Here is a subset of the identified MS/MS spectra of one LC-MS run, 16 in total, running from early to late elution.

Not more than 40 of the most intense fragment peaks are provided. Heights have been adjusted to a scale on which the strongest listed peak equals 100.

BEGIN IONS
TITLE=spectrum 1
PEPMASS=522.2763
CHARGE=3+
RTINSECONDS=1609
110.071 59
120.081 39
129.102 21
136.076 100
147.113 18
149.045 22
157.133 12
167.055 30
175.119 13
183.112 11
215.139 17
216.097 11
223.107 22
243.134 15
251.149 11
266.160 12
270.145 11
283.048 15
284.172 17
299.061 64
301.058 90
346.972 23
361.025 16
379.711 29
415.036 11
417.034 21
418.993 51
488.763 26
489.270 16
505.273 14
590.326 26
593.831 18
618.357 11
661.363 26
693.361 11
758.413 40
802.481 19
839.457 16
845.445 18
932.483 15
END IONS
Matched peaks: Y immonium = 136.076; H immonium = 110.071; y8^2 = 488.763; a2 = 223.107; y1-18 = 129.102; y10^2 = 593.831; y1 = 147.113; y2 = 284.172; y7 = 839.457; y2-18 = 266.160
Suggested sequence: YSQPLHEEIALHK
ID confidence: 0.90
Matched intensity: 30%
Bonds covered: 5 of 12
Stretches of unproven order: Y1-Q3, P4-L5, E7-L11

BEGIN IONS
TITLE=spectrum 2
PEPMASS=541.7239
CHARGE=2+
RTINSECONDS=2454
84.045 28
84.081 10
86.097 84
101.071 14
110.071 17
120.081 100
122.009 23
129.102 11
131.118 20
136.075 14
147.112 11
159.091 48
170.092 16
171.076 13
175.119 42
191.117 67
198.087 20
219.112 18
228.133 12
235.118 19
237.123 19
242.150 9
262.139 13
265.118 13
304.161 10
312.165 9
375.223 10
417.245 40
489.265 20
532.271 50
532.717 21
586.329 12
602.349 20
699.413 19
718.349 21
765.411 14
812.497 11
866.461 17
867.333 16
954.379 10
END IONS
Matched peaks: L/I immonium = 86.097; y4 = 532.271; W immonium = 159.091; y1 = 175.119; y3 = 417.245; E-18 immonium = 84.045; y5 = 718.349; p-18^2 = 532.717; b2-18 = 198.087; a1 = 101.071; y2 = 304.161; y7 = 954.379
Suggested sequence: QSC[+45.9877]WDLER
ID confidence: 0.90

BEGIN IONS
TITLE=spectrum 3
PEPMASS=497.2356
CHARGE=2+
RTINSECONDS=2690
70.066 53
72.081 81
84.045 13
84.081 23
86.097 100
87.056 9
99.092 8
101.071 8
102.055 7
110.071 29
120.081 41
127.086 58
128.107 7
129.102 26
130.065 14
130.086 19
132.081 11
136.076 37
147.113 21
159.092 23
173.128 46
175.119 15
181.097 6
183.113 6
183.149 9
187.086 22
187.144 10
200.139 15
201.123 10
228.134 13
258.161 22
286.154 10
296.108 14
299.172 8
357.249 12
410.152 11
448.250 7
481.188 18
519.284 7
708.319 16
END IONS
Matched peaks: L/I immonium = 86.097; V immonium = 72.081; y1-18 = 129.102; K-17 immonium = 84.081; W immonium = 159.092; a2 = 258.161; y1 = 147.113; y1-17 = 130.086; y4 = 481.188; y6 = 708.319; y2 = 296.108; y3 = 410.152; b2 = 286.154; N immonium = 87.056; internal NLA = 299.172
Suggested sequence: VWNLANC[+45.9877]K
ID confidence: 0.90

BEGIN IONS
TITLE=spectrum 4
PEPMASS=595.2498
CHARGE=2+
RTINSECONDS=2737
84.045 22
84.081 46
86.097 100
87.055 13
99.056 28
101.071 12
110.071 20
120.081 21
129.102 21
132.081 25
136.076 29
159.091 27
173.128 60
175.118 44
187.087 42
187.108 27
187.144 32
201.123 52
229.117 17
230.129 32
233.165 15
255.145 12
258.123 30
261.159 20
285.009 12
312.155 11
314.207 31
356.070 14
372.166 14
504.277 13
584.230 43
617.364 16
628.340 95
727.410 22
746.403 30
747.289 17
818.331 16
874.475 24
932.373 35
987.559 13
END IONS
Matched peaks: y1 = 175.118; y4 = 584.230; y7 = 932.373; a2 = 230.129; b2 = 258.123; Y immonium = 136.076; W immonium = 159.091; y5 = 747.289; y6 = 818.331; b3 = 372.166; N immonium = 87.055
Suggested sequence: AWNAYPYC[+45.9877]R
ID confidence: 0.90
Likely also present: SILFVPTSAPR [z=2] - b2 = 201.123; b3 = 314.207; y6 = 628.340; y7 = 727.410; y8 = 874.475; y9 = 987.559

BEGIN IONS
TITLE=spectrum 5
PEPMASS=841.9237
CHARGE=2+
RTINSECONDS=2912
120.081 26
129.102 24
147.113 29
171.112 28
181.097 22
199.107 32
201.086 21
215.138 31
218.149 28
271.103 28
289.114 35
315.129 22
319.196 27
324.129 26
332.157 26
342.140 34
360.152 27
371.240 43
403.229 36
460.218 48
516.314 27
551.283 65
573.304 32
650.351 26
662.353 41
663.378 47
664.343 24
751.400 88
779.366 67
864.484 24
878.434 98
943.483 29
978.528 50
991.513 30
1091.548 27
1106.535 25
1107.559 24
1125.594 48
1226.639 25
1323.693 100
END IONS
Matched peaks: y12 = 1323.693; y7 = 751.400; y5 = 551.283; y9 = 978.528; y10 = 1125.594; internal PTFN = 460.218; y12^2 = 662.353; b4 = 289.114; b5-18 = 342.140; internal PT = 199.107; internal PTFNI = 573.304; internal IT = 215.138; y1 = 147.113; internal PT-28 = 171.112; y2 = 218.149; b4-18 = 271.103; b5 = 360.152; y3 = 319.196; y6 = 650.351; F immonium = 120.081; a5 = 332.157; y11 = 1226.639; y8 = 864.484; y1-18 = 129.102; internal PT-18 = 181.097
Suggested sequence: SSGGAPTFNITVTMTAK
ID confidence: 0.99
Matched intensity: 63%
Bonds covered: 12 of 16
Stretches of unproven order: S1-G4, T13-M14

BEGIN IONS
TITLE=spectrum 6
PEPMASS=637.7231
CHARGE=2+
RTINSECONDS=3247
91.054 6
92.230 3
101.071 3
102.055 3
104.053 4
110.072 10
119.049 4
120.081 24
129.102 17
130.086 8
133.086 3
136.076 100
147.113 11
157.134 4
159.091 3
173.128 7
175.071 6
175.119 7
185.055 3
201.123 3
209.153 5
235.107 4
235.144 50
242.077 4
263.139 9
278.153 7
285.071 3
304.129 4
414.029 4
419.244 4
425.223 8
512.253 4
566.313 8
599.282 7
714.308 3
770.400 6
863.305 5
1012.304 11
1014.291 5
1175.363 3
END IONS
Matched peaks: Y immonium = 136.076; a2 = 235.144; F immonium = 120.081; y1-18 = 129.102; y8 = 1012.304; y1 = 147.113; b2 = 263.139; y1-17 = 130.086; y3 = 425.223; y5 = 599.282; y2 = 278.153; internal SS = 175.071; y7 = 863.305; y4 = 512.253; internal C[+45.9877]C[+45.9877]D = 414.029; internal SF = 235.107; M immonium = 104.053; y6 = 714.308; y9 = 1175.363
Suggested sequence: VYC[+45.9877]C[+45.9877]DSSFMK
ID confidence: 0.90

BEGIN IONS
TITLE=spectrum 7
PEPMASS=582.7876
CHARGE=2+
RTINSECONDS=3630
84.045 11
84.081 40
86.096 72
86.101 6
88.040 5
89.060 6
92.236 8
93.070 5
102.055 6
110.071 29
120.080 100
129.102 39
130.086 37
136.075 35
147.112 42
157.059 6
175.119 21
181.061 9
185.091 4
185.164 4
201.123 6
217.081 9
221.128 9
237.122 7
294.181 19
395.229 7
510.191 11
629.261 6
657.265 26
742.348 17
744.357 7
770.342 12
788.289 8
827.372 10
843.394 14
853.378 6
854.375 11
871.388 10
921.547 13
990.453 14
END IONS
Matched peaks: F immonium = 120.080; L/I immonium = 86.096; y1 = 147.112; K-17 immonium = 84.081; y1-18 = 129.102; y1-17 = 130.086; b5 = 657.265; y2 = 294.181; a6 = 742.348; y8-18 = 990.453; a7 = 843.394; b6 = 770.342; b7-17 = 854.375; b4 = 510.191; b7 = 871.388; y3 = 395.229; b7-18 = 853.378
Suggested sequence: RGFC[+45.9877]FITFK
ID confidence: 0.90

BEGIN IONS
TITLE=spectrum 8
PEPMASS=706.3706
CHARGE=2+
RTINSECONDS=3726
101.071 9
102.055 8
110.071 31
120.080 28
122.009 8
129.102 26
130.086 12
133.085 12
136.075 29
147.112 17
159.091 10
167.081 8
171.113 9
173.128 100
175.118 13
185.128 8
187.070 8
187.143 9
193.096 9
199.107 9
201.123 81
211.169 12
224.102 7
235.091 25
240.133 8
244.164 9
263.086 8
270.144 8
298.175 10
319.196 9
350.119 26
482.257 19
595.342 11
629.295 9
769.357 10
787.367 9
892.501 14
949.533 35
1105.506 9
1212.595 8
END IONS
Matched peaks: a2 = 173.128; b2 = 201.123; y9 = 949.533; Y immonium = 136.075; y1-18 = 129.102; b3 = 350.119; internal LC[+45.9877]-28 = 235.091; y4 = 482.257; y1 = 147.112; y8 = 892.501; y1-17 = 130.086; y5 = 595.342; internal PSL = 298.175; internal LG = 171.113; y3 = 319.196; internal LC[+45.9877] = 263.086
Suggested sequence: SLC[+45.9877]LGPSLIYTAK
ID confidence: 0.90

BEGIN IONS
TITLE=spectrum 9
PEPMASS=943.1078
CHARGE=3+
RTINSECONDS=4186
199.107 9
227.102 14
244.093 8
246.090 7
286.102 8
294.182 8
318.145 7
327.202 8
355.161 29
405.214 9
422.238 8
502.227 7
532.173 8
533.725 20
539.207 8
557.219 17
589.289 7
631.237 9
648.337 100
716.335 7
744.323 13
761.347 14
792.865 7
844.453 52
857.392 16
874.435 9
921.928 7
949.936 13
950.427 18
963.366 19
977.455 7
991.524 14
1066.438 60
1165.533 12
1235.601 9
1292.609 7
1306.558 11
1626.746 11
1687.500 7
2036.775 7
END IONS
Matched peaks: y5 = 648.337; y7 = 844.453; internal PEQ = 355.161; internal PTEGGD = 557.219; b7 = 761.347; internal PE = 227.102; y8 = 991.524; b7-17 = 744.323; y14 = 1626.746; b8 = 874.435; y3-17 = 405.214; internal PT = 199.107; b6-17 = 631.237; b3-18 = 286.102; internal NVL = 327.202; y3 = 422.238; b5-17 = 532.173; internal NE = 244.093; y2 = 294.182; internal PEQF = 502.227; y17^2 = 977.455; internal MN = 246.090
Suggested sequence: SSEMNVLIPTEGGDYNEFPVPEQFK
ID confidence: 0.90
Matched intensity: 60%
Bonds covered: 8 of 24
Stretches of unproven order: S1-L7, P9-E11, G12-E17, P19-V20, P21-E22, F24-K25

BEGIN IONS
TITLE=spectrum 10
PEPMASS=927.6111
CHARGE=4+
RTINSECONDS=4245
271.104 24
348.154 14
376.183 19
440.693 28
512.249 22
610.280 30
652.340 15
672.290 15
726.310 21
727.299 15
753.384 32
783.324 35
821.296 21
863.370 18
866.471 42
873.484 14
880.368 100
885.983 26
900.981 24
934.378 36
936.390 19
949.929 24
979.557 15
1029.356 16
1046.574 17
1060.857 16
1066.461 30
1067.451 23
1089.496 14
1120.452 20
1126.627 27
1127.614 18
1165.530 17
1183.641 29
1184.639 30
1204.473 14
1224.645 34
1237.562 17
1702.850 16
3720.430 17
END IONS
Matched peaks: y9 = 880.368; b7 = 934.378; y8 = 783.324; y9^2 = 440.693; y2 = 271.104; y7 = 726.310; b6 = 821.296; b8 = 1120.452; b5 = 672.290
Suggested sequence: EEHLYC[+45.9877]IWC[+45.9877]GTAYEDKEDLSSNC[+45.9877]PGPTAADHD
ID confidence: 0.90

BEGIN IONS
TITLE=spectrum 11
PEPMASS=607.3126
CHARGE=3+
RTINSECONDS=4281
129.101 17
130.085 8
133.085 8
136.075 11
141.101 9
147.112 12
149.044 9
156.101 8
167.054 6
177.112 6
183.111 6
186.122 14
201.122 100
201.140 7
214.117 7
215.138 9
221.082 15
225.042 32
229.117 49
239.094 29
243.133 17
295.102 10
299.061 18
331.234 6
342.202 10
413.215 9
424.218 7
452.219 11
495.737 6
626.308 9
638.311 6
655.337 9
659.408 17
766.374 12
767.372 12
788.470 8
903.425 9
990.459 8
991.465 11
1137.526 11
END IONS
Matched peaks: a2 = 201.122; b2 = 229.117; internal EL = 243.133; y1-18 = 129.101; internal VN-28 = 186.122; y7 = 766.374; y1 = 147.112; Y immonium = 136.075; y10 = 1137.526; y8^2 = 452.219; internal IVE = 342.202; y8 = 903.425; internal EL-28 = 215.138; y1-17 = 130.085; y9 = 990.459; internal VN = 214.117; y3 = 424.218; y9^2 = 495.737; y5 = 638.311
Suggested sequence: DIVELLFSHGADVNYK
ID confidence: 0.99
Matched intensity: 57%
Bonds covered: 8 of 15
Stretches of unproven order: D1-I2, V3-L6, G10-A11, D12-V13, N14-Y15

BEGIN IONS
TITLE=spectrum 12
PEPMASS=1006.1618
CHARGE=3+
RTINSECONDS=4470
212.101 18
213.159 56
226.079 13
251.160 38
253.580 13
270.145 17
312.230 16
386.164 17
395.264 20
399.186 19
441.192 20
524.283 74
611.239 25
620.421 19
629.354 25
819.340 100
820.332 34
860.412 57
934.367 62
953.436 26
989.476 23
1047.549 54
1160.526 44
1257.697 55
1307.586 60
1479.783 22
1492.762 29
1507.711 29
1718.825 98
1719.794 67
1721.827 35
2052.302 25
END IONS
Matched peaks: y6 = 819.340; y14 = 1718.825; y7 = 934.367; y10 = 1307.586; b2 = 213.159; y9 = 1160.526; y12 = 1507.711; y4 = 611.239; b6 = 629.354; b4-18 = 395.264; internal PN = 212.101; internal QAAD = 386.164; b3 = 312.230
Suggested sequence: VIVTSENGLQAADPNSIFLIDHAWTC[+45.9877]R
ID confidence: 0.90

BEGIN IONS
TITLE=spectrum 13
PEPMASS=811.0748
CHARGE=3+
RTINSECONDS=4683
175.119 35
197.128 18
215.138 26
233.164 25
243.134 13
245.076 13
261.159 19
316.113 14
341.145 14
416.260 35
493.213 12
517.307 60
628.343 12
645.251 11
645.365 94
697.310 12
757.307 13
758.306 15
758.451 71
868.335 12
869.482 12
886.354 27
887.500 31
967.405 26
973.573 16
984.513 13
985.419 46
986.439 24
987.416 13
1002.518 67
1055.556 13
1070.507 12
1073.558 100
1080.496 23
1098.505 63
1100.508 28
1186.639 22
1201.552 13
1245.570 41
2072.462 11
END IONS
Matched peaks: y10 = 1073.558; y6 = 645.365; y7 = 758.451; y9 = 1002.518; b9 = 1098.505; y5 = 517.307; b8 = 985.419; b10 = 1245.570; y1 = 175.119; y4 = 416.260; y8 = 887.500; b7 = 886.354; a2 = 215.138; b8-18 = 967.405; internal LF-28 = 233.164; b9-18 = 1080.496; y11 = 1186.639; internal LF = 261.159; internal ADE = 316.113; internal DE = 245.076; b2 = 243.134; y9-18 = 984.513; a9 = 1070.507; b8^2 = 493.213; y6-17 = 628.343; y8-18 = 869.482; b7-18 = 868.335
Suggested sequence: ELC[+45.9877]TQHQVLFIADEIQTGLAR
ID confidence: 0.90

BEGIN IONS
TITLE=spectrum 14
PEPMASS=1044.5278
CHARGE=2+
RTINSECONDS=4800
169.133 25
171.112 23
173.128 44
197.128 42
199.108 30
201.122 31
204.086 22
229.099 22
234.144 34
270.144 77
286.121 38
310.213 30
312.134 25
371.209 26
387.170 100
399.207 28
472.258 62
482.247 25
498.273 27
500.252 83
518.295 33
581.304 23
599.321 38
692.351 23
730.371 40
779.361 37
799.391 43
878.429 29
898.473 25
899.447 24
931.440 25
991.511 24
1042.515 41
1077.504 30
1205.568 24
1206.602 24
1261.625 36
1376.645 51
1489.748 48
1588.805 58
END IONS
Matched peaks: b4 = 387.170; b5 = 500.252; a5 = 472.258; y14 = 1588.805; y12 = 1376.645; y13 = 1489.748; internal TV-28 = 173.128; b6 = 599.321; internal PMG = 286.121; y11 = 1261.625; y2 = 234.144; internal TV = 201.122; y9 = 1077.504; b2 = 199.108; internal PMGI = 399.207; internal PMGIV = 498.273; y8-17 = 931.440; b5-18 = 482.247; b3-18 = 312.134; b9 = 898.473; b6-18 = 581.304; y6 = 692.351; a2 = 171.112; internal PM = 229.099
Suggested sequence: TPMGIVLDALEQQEETVSK
ID confidence: 0.99
Matched intensity: 63%
Bonds covered: 10 of 18
Stretches of unproven order: T1-P2, M3-G4, E11-Q13, E14-V17, S18-K19

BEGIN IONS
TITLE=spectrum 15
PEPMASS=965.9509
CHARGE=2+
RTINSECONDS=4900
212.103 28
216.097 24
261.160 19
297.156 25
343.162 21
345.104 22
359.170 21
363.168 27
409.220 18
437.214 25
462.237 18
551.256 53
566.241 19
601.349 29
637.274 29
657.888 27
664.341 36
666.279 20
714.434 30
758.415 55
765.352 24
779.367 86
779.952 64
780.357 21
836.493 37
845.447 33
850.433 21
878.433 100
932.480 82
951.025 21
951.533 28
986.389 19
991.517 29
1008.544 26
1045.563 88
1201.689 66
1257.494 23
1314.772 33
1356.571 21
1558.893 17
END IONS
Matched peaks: y6 = 637.274; b3-18 = 297.156; y12 = 1257.494; y13 = 1356.571; y5 = 566.241; y9 = 986.389; b4 = 462.237
Suggested sequence: VSQFLVDGVC[+45.9877]TVANC[+45.9877]VGK
ID confidence: 0.90

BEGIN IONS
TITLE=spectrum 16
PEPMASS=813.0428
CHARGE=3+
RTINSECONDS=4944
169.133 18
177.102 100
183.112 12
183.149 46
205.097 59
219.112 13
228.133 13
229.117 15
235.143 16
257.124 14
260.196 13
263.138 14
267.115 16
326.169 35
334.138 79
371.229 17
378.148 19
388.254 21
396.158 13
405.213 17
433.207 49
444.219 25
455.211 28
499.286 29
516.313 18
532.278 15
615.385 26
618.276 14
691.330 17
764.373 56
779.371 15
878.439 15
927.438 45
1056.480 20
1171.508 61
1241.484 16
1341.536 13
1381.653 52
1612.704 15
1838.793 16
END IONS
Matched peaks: a2 = 177.102; b3 = 334.138; y9 = 1171.508; b2 = 205.097; y6 = 764.373; b12 = 1381.653; b4 = 433.207; b8 = 927.438; internal PID = 326.169; y4-17 = 499.286; internal EPID = 455.211; y5 = 615.385; y3 = 388.254; b9 = 1056.480; internal YMT-18 = 378.148; y4 = 516.313; y11^2 = 691.330; a4 = 405.213; y3-17 = 371.229; internal VY-28 = 235.143; internal EV = 229.117; b5 = 532.278; internal QQ = 257.124; internal VY = 263.138; internal PIDEY = 618.276; internal VQ = 228.133; internal YMT = 396.158; y2 = 260.196
Suggested sequence: GFEVVYMTEPIDEYC[+45.9877]VQQLK
ID confidence: 0.90

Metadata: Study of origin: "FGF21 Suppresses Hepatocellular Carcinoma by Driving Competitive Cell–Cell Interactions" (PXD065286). Sampled organism(s): Canis lupus familiaris. Sample conditions: strain: MDCK; material: cells; genotype: FLAG-tagged ASK1 stable expression with tetracycline-inducible Scrib shRNA; extract: biotin switch, anti-FLAG immunoprecipitation of ASK1, trypsin digest. Proteins were digested with trypsin. For these measurements the instrument was Q Exactive.